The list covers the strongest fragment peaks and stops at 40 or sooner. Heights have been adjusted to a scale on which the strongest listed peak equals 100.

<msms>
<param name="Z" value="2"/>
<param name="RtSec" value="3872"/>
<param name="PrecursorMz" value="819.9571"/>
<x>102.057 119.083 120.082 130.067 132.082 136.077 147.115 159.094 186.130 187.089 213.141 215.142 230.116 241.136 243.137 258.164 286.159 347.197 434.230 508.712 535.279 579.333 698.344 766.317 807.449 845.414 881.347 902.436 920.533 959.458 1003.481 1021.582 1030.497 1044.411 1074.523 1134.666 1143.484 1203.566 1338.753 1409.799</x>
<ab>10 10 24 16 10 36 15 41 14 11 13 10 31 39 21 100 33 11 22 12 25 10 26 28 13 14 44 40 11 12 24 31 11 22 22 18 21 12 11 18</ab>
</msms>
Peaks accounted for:
  579.333 y4
  807.449 y6 +ID
  920.533 y7 +I
  1021.582 y8 +T
  1134.666 y9 +I
  1338.753 y11 +GF
  1409.799 y12 +A
  230.116 b2 +TQ
  286.159 y2-NH3
  120.082 immonium F
  136.077 immonium Y
Suggested sequence: TQAGFITIIDYLQR
Posterior probability: 0.99
Molecular formula: C75H119N19O22
Theoretical neutral mass: 1637.8777 Da
Error: +13.4 ppm
Explained intensity: 26%
Backbone bonds with an ion: 7 of 13
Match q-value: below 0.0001
Protein's organism: Leuconostoc gelidum
Observed mass: 1637.900 Da
Order not shown by the fragments: T1-Q2, G4-F5, I9-D10, Y11-R14

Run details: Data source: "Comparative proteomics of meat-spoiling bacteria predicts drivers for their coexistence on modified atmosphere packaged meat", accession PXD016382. Conditions of this sample: material: bacterial cells; medium: meat simulation medium; time: exponential growth phase. The protease here was trypsin. MS2 spectra: HCD, acquired on Q Exactive HF-X.